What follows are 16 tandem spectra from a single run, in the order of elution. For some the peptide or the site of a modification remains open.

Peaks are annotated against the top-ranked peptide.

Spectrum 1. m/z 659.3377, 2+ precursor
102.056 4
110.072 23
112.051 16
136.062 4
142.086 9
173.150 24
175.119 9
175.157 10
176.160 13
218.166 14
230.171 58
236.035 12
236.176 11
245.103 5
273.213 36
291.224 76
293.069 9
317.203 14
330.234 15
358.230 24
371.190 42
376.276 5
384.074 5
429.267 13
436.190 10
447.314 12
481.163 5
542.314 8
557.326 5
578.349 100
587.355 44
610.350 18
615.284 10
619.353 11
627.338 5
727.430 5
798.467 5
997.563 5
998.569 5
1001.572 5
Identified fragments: cleaved tag = 230.171, a1 = 330.234, b1 = 358.230, y1 = 376.276, b2 = 429.267, y2 = 447.314, b4 = 557.326, precursor-H3PO4²⁺ = 610.350, precursor-CH4SO²⁺ = 627.338
Peptide call: (+229.16)-QAAGM(+15.99)S(+79.97)AK(+229.16) (90%)
Modified residues: a TMT 6/10/11-plex tag on the N-terminus, oxidation on M5, phosphorylation on S6 and a TMT 6/10/11-plex tag on K8 | Source protein: Phospholipid phosphatase-related protein type 4 (Plppr4, Q7TME0) | Position in protein: 46-53 | Species: Mus musculus | Precursor neutral mass: 1316.661 Da | Order taken from the database: A3-G4, M5-S6

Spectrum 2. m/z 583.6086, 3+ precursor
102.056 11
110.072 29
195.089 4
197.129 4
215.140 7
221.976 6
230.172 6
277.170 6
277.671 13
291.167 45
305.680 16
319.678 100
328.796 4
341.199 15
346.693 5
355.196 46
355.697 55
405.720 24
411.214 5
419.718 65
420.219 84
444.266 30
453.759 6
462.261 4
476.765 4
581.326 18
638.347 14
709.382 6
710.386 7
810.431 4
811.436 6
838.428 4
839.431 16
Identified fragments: imm. E = 102.056, cleaved tag = 230.172, y6 = 709.382, y7 = 810.431
Peptide call: (+229.16)-VSLS(+79.97)Y(+79.97)TFLETLS (10%) or (+229.16)-VSLSY(+79.97)TFLET(+79.97)LS (10%) or (+229.16)-VSLS(+79.97)YTFLET(+79.97)LS (5%) or (+229.16)-VS(+79.97)LS(+79.97)YTFLETLS (5%)
The doubt is over which residue is modified.
Precursor neutral mass: 1747.804 Da

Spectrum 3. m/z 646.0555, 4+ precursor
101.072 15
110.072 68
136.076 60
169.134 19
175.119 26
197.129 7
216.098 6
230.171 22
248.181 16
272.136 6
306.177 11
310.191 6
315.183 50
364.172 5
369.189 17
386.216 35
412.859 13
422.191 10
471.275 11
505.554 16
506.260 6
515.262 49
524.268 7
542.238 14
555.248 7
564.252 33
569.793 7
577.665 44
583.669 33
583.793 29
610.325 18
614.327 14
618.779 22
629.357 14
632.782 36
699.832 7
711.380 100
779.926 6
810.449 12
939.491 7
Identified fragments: imm. Q = 101.072, imm. H = 110.072, imm. Y = 136.076, internal VP-CO = 169.134, y1 = 175.119, internal VP = 197.129, internal SQ = 216.098, cleaved tag = 230.171, y2-NH3 = 272.136, b4-H3PO4²⁺ = 315.183, b4²⁺ = 364.172, y3-NH3 = 369.189, y3 = 386.216, b9³⁺ = 422.191, b11³⁺ = 505.554, y4 = 515.262, b8-H2O²⁺ = 555.248, b8²⁺ = 564.252, b9-H3PO4²⁺ = 583.793, y5 = 614.327, b4-H3PO4 = 629.357, b9²⁺ = 632.782, y6 = 711.380, y7 = 810.449, y8 = 939.491
Peptide call: (+229.16)-SRSS(+79.97)PSTDHYSQEVPVEPNR (70%) or (+229.16)-S(+79.97)RSSPSTDHYSQEVPVEPNR (15%) or (+229.16)-SRS(+79.97)SPSTDHYSQEVPVEPNR (10%)
The doubt is over which residue is modified.
Source protein: Protein Shroom2 (Shroom2, A2ALU4) | Position in protein: 957-976 | Species: Mus musculus | Precursor neutral mass: 2580.193 Da

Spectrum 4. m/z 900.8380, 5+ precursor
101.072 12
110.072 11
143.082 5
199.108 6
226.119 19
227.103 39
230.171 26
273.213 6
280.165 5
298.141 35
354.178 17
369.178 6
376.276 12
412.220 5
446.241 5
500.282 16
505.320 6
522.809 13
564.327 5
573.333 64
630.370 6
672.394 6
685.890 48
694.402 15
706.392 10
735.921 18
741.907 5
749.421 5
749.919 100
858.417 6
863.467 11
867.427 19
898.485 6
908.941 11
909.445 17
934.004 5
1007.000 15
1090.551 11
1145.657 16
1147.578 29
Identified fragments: imm. Q = 101.072, imm. H = 110.072, internal AA = 143.082, internal TP = 199.108, internal PQ = 226.119, internal PE = 227.103, cleaved tag = 230.171, internal PEA = 298.141, internal PQQ = 354.178, internal PEAA = 369.178, y1 = 376.276, y2 = 505.320, b5²⁺ = 522.809, b6-H2O²⁺ = 564.327, b6²⁺ = 573.333, b8²⁺ = 685.890, y4 = 706.392, b9²⁺ = 749.919, y14-H2O²⁺ = 858.417, y14²⁺ = 867.427, b12²⁺ = 898.485, y15-H3PO4²⁺ = 908.941, y15-H3PO4²⁺ M+1 = 909.445, b13²⁺ = 934.004, y17-H3PO4²⁺ = 1007.000, b6 = 1145.657, y8 = 1147.578
Peptide call: (+229.16)-K(+229.16)AQEETPQQPEAAAAVTT(+79.97)PVT(+79.97)PAGHSHPETNSNEK(+229.16) (70%) or (+229.16)-K(+229.16)AQEETPQQPEAAAAVT(+79.97)TPVT(+79.97)PAGHSHPETNSNEK(+229.16) (10%) or (+229.16)-K(+229.16)AQEETPQQPEAAAAVTT(+79.97)PVTPAGHS(+79.97)HPETNSNEK(+229.16) (10%)
The doubt is over which residue is modified.
Source protein: Band 4.1-like protein 1 (Epb41l1, Q9Z2H5) | Position in protein: 13-47 | Species: Mus musculus | Precursor neutral mass: 4499.154 Da

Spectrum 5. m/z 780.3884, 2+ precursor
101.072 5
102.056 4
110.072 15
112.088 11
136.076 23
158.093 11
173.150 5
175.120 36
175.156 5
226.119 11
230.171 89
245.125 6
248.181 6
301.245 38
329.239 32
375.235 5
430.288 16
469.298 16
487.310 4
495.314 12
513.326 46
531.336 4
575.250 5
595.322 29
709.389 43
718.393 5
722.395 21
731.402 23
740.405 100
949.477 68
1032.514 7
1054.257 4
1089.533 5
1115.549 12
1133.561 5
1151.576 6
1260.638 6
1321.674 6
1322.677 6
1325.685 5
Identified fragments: imm. Q = 101.072, imm. E = 102.056, imm. R-NH3 = 112.088, imm. Y = 136.076, y1-NH3 = 158.093, y1 = 175.120, internal PQ = 226.119, cleaved tag = 230.171, y2-NH3 = 245.125, a1 = 301.245, b1 = 329.239, y3 = 375.235, b2 = 430.288, b3-H3PO4 = 513.326, internal PQEGY = 575.250, y5 = 595.322, precursor-H3PO4²⁺ = 731.402, y8 = 949.477, y9-H3PO4 = 1032.514, y10-H3PO4 = 1133.561
Peptide call: (+229.16)-VTT(+79.97)PQEGYISR (99%)
Modified residues: a TMT 6/10/11-plex tag on the N-terminus and phosphorylation on T3 | Source protein: Protein MON2 homolog (Mon2, Q80TL7) | Position in protein: 1593-1603 | Species: Mus musculus | Precursor neutral mass: 1558.762 Da | Order taken from the database: P4-E6, G7-Y8, I9-S10

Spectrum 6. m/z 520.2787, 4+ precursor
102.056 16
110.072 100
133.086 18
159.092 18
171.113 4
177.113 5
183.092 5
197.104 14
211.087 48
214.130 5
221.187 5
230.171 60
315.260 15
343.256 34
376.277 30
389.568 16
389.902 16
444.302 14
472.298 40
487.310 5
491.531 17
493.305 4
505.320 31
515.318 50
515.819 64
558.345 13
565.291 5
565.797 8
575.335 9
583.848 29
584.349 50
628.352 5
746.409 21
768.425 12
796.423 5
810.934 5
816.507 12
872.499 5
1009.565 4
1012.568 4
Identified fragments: imm. E = 102.056, imm. H = 110.072, imm. W = 159.092, internal GR = 214.130, cleaved tag = 230.171, a1 = 315.260, b1 = 343.256, y1 = 376.277, y8³⁺ = 389.568, y8³⁺ M+1 = 389.902, a2 = 444.302, b2 = 472.298, y2-H2O = 487.310, y2 = 505.320, y7²⁺ = 515.318, y7²⁺ M+1 = 515.819, y8-NH3²⁺ = 575.335, y8²⁺ = 583.848, b4-H3PO4 = 628.352, y5 = 816.507
Peptide call: (+229.16)-LESS(+79.97)WHGRPTLEK(+229.16) (60%) or (+229.16)-LES(+79.97)SWHGRPTLEK(+229.16) (35%)
The doubt is over which residue is modified.
Source protein: Pro-interleukin-16 (Il16, O54824) | Position in protein: 475-487 | Species: Mus musculus | Precursor neutral mass: 2077.086 Da

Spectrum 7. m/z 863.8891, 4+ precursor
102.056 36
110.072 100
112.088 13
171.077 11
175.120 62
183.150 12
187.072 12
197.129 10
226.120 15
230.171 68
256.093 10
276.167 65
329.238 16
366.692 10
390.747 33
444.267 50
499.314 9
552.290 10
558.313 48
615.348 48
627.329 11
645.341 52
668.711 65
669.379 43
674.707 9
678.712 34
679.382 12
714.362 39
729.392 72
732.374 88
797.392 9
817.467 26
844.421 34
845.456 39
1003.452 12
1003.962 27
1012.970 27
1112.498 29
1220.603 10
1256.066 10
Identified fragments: imm. E = 102.056, imm. H = 110.072, imm. R-NH3 = 112.088, y1 = 175.120, internal GE = 187.072, internal PQ = 226.120, cleaved tag = 230.171, y2 = 276.167, b1 = 329.238, b2 = 444.267, b3 = 558.313, y5 = 615.348, b4-H2O = 627.329, b4 = 645.341, b5-H2O = 714.362, y6 = 729.392, b5 = 732.374, a6 = 817.467, y7 = 844.421, b6 = 845.456, y17-NH3²⁺ = 1003.962
Peptide call: (+229.16)-VDNSSLT(+79.97)GESEPQTRSPDC(+57.02)THDNPLETR at M+1 (75%) or (+229.16)-VDNSSLTGESEPQTRSPEC(+57.02)THES(+79.97)PLETR (5%)
Precursor neutral mass: 3451.527 Da (M+1 peak)

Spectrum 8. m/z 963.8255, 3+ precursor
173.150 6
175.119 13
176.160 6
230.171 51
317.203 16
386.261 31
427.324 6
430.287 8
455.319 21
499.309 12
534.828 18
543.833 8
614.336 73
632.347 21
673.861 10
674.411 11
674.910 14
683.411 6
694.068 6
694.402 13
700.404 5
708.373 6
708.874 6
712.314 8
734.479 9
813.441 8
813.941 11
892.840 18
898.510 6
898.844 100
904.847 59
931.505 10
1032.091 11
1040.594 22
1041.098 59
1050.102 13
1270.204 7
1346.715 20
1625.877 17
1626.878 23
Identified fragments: y1 = 175.119, cleaved tag = 230.171, b1 = 317.203, b2 = 430.287, b3-H3PO4 = 499.309, b6-H3PO4²⁺ = 534.828, b4-H3PO4 = 614.336, b7²⁺ = 632.347, y10²⁺ = 673.861, y11-H3PO4²⁺ = 708.373, y11-H3PO4²⁺ M+1 = 708.874, b4 = 712.314, y13-H3PO4²⁺ = 813.441, y13-H3PO4²⁺ M+1 = 813.941, y6-NH3 = 931.505, y15-H3PO4²⁺ = 1040.594, y10 = 1346.715, y13-H3PO4 = 1625.877, y13-H3PO4 M+1 = 1626.878
Peptide call: (+229.16)-SLS(+79.97)DPK(+229.16)PLS(+79.97)PTAEESAK(+229.16)ER (98%)
Modified residues: a TMT 6/10/11-plex tag on the N-terminus, phosphorylation on S3, a TMT 6/10/11-plex tag on K6, phosphorylation on S9 and a TMT 6/10/11-plex tag on K17 | Source protein: Protein bassoon (Bsn, O88737) | Position in protein: 2858-2876 | Species: Mus musculus | Precursor neutral mass: 2888.455 Da | Order taken from the database: S3-D4, P5-P7, L8-S9, P10-E18

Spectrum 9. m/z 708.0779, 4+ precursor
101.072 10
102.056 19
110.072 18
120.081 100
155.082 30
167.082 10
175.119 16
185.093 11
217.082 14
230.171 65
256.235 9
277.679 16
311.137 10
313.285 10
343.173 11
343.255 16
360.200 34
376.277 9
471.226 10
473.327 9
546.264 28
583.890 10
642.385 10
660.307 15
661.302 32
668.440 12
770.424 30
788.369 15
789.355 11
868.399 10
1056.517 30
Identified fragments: imm. Q = 101.072, imm. E = 102.056, imm. F = 120.081, internal PG = 155.082, internal SP-H2O = 167.082, y1 = 175.119, internal SP = 185.093, internal SE = 217.082, cleaved tag = 230.171, y3-NH3 = 343.173, b1 = 343.255, y3 = 360.200, y5 = 546.264, y6 = 660.307, b5-H3PO4 = 770.424, y7 = 788.369, b5 = 868.399
Peptide call: (+229.16)-LQS(+79.97)TEFSPSGSEAGSPGLQNGEGQR (50%) or (+229.16)-LQST(+79.97)EFSPSGSEAGSPGLQNGEGQR (15%) or (+229.16)-LQSTEFS(+79.97)PSGSEAGSPGLQNGEGQR (15%) or (+229.16)-LQSTEFSPSGSEAGS(+79.97)PGLQNGEGQR (5%)
The doubt is over which residue is modified.
Source protein: Dematin (Dmtn, Q9WV69) | Position in protein: 301-325 | Species: Mus musculus | Precursor neutral mass: 2828.282 Da

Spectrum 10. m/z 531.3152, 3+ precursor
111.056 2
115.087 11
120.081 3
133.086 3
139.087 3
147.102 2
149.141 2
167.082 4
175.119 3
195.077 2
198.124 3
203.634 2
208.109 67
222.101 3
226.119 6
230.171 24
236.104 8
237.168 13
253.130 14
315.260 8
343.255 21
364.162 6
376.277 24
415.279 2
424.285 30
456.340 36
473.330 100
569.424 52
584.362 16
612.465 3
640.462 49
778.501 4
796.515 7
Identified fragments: internal PQ-CO = 198.124, internal PQ = 226.119, cleaved tag = 230.171, y2²⁺ = 237.168, a1 = 315.260, b1 = 343.255, y1 = 376.277, b2 = 456.340, y2 = 473.330, b3 = 569.424, y3-NH3 = 584.362, a4 = 612.465, b4 = 640.462, b6-H3PO4 = 796.515
Peptide call: (+229.16)-LILASS(+79.97)PQPK(+229.16) (85%) or (+229.16)-LILAS(+79.97)SPQPK(+229.16) (10%)
The doubt is over which residue is modified.
Modified residues: a TMT 6/10/11-plex tag on the N-terminus, phosphorylation on S6 and a TMT 6/10/11-plex tag on K10 | Source protein: Protein FAM193A (Fam193a, Q8CGI1) | Position in protein: 1146-1155 | Species: Mus musculus | Precursor neutral mass: 1590.924 Da | Order taken from the database: S5-Q8

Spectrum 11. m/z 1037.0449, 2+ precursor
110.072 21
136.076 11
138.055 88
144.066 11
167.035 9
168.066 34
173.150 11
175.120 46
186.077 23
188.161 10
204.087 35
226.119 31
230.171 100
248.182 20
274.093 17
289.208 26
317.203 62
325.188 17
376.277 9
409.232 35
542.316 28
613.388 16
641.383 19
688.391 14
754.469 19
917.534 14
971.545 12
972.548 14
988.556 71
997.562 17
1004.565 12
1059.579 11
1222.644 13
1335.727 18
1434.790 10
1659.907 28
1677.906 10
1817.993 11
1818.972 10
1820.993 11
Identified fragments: imm. H = 110.072, imm. Y = 136.076, y1 = 175.120, cleaved tag = 230.171, a1 = 289.208, b1 = 317.203, internal PQV = 325.188, y3 = 409.232, b3 = 542.316, a4 = 613.388, b4 = 641.383, y6-H3PO4 = 688.391, b5 = 754.469, b6 = 917.534, y9-H3PO4 = 971.545, y9-H3PO4 M+1 = 972.548, b7 = 1004.565
Peptide call: (+229.16)-SPQVLYSPVSPLS(+79.97)PHR (95%)
Modified residues: a TMT 6/10/11-plex tag on the N-terminus and phosphorylation on S13 | Source protein: Protein bassoon (Bsn, O88737) | Position in protein: 2799-2814 | Species: Mus musculus | Precursor neutral mass: 2072.075 Da | Order taken from the database: P2-Q3, P8-S13, P14-H15

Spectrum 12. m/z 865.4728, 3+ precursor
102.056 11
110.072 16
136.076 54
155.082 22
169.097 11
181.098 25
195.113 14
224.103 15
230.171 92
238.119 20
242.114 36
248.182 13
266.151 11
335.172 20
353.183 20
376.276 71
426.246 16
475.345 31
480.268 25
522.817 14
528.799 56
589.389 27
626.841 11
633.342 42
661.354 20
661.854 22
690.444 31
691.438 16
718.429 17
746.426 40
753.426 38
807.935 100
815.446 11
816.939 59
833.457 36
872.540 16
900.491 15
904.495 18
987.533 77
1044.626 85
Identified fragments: internal PGS-H2O = 224.103, cleaved tag = 230.171, internal PGS = 242.114, internal PPA = 266.151, internal PPAS = 353.183, y1 = 376.276, y2 = 475.345, y8²⁺ = 522.817, y3 = 589.389, b5 = 633.342, a6 = 718.429, b6 = 746.426, b7-H2O = 815.446, b7 = 833.457, y6-H2O = 872.540, b8 = 904.495, b9-H3PO4 = 987.533, y8 = 1044.626
Peptide call: (+229.16)-GSTTGLSAT(+79.97)PPASLPGSLTNVK(+229.16) (90%)
Modified residues: a TMT 6/10/11-plex tag on the N-terminus, phosphorylation on T9 and a TMT 6/10/11-plex tag on K22 | Source protein: Serine/threonine-protein kinase B-raf (Braf, P28028) | Position in protein: 376-397 | Species: Mus musculus | Precursor neutral mass: 2593.397 Da | Order taken from the database: G1-G5, T9-L14, P15-T19

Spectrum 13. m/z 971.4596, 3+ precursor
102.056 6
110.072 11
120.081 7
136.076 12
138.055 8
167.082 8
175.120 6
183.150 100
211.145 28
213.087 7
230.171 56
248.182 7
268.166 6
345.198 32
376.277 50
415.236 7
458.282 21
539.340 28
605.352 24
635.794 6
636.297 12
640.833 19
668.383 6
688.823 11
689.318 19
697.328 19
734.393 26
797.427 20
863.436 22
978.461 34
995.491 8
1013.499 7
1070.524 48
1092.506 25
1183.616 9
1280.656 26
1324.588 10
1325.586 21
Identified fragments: imm. E = 102.056, imm. F = 120.081, imm. Y = 136.076, internal PI-CO = 183.150, internal PI = 211.145, cleaved tag = 230.171, internal PIG = 268.166, b1 = 345.198, y1 = 376.277, b2 = 458.282, y2 = 539.340, b3 = 605.352, y9²⁺ = 640.833, y3 = 668.383, b4 = 734.393, y4 = 797.427, b5 = 863.436, b6 = 978.461, y6-H2O = 995.491, y6 = 1013.499, y7 = 1070.524, b7 = 1092.506, y8 = 1183.616, y9 = 1280.656, b9-H3PO4 = 1324.588
Peptide call: (+229.16)-DIFEEDNYS(+79.97)PIPIGSEEEYK(+229.16) (98%)
Modified residues: a TMT 6/10/11-plex tag on the N-terminus, phosphorylation on S9 and a TMT 6/10/11-plex tag on K20 | Source protein: Exocyst complex component 6 (Exoc6, Q8R313) | Position in protein: 436-455 | Species: Mus musculus | Precursor neutral mass: 2911.357 Da | Order taken from the database: Y8-I11, S15-E16

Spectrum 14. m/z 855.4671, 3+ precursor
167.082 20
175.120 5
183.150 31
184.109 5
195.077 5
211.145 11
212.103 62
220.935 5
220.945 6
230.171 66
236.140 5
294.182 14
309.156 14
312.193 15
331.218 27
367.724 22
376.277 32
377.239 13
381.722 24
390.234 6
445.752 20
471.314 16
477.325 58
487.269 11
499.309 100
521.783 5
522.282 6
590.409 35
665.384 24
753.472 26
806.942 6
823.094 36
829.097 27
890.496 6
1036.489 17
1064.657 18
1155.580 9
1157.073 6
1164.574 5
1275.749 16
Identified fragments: internal LP-CO = 183.150, internal PN-CO = 184.109, internal LP = 211.145, internal PN = 212.103, cleaved tag = 230.171, internal PIT-H2O = 294.182, internal PNP = 309.156, internal PIT = 312.193, b1 = 331.218, y1 = 376.277, y4²⁺ = 377.239, a3 = 471.314, y2 = 477.325, b3 = 499.309, y3 = 590.409, b5-H3PO4 = 665.384, y4 = 753.472, b7-H3PO4 = 890.496, y7 = 1064.657, y9 = 1275.749
Peptide call: (+229.16)-TPAPS(+79.97)PQTSLPNPITYLTK(+229.16) (99%)
Modified residues: a TMT 6/10/11-plex tag on the N-terminus, phosphorylation on S5 and a TMT 6/10/11-plex tag on K19 | Source protein: NADH dehydrogenase [ubiquinone] 1 beta subcomplex subunit 10 (Ndufb10, Q9DCS9) | Position in protein: 17-35 | Species: Mus musculus | Precursor neutral mass: 2563.379 Da | Order taken from the database: P2-A3, P4-L10, P11-N12, P13-T15

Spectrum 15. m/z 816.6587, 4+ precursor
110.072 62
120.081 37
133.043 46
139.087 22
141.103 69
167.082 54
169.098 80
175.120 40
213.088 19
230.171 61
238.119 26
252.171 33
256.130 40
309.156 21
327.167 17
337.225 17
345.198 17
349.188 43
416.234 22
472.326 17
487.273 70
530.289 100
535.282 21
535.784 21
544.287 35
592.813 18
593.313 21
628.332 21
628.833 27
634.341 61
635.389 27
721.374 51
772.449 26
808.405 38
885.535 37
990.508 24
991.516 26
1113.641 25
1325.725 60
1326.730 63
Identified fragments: imm. H = 110.072, imm. F = 120.081, imm. C(cam) = 133.043, internal PA-CO = 141.103, internal PA = 169.098, y1 = 175.120, internal PD = 213.088, cleaved tag = 230.171, internal PAS-H2O = 238.119, internal PAS = 256.130, internal PASA = 327.167, b1 = 345.198, b2 = 416.234, y4 = 472.326, b3 = 487.273, b4 = 634.341, y5 = 635.389, b5 = 721.374, y6 = 772.449, b6 = 808.405, y7 = 885.535, b8-H3PO4 = 990.508, y18²⁺ = 991.516, y9 = 1113.641, y11 = 1325.725, y11 M+1 = 1326.730
Peptide call: (+229.16)-DAAFSSLS(+79.97)PPAVPASAC(+57.02)PDLDLHYLALR (98%)
Modified residues: a TMT 6/10/11-plex tag on the N-terminus, phosphorylation on S8 and carbamidomethylation on C17 | Source protein: TANK-binding kinase 1-binding protein 1 (Tbkbp1, A2A9T0) | Position in protein: 177-204 | Species: Mus musculus | Precursor neutral mass: 3262.606 Da | Order taken from the database: L7-P10, A11-C17, P18-D19, L20-D21, L25-L27

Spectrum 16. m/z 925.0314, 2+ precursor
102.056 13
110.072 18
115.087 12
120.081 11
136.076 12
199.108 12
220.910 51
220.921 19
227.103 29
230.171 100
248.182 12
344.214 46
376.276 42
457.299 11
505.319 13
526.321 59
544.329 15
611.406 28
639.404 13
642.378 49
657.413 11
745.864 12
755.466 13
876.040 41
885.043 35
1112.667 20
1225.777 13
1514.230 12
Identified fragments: imm. E = 102.056, imm. H = 110.072, imm. F = 120.081, cleaved tag = 230.171, b1 = 344.214, y1 = 376.276, b2 = 457.299, y2 = 505.319, b3-H3PO4 = 526.321, b4-H3PO4 = 639.404, y3 = 642.378, y4 = 755.466, precursor-H3PO4²⁺ = 876.040, y7 = 1112.667
Peptide call: (+229.16)-NLS(+79.97)LPFILHEK(+229.16) (99%)
Modified residues: a TMT 6/10/11-plex tag on the N-terminus, phosphorylation on S3 and a TMT 6/10/11-plex tag on K11 | Source protein: Cationic amino acid transporter 2 (Slc7a2, P18581) | Position in protein: 643-653 | Species: Mus musculus | Precursor neutral mass: 1848.048 Da | Order taken from the database: S3-L4, P5-I7

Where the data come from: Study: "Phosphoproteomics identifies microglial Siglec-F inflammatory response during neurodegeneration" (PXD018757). Source organism: Mus musculus. Sample details: method: TMT labelled, phosphopeptide enrichment, LC-MS/MS. Proteins were proteolysed with trypsin. Ions fragmented via HCD.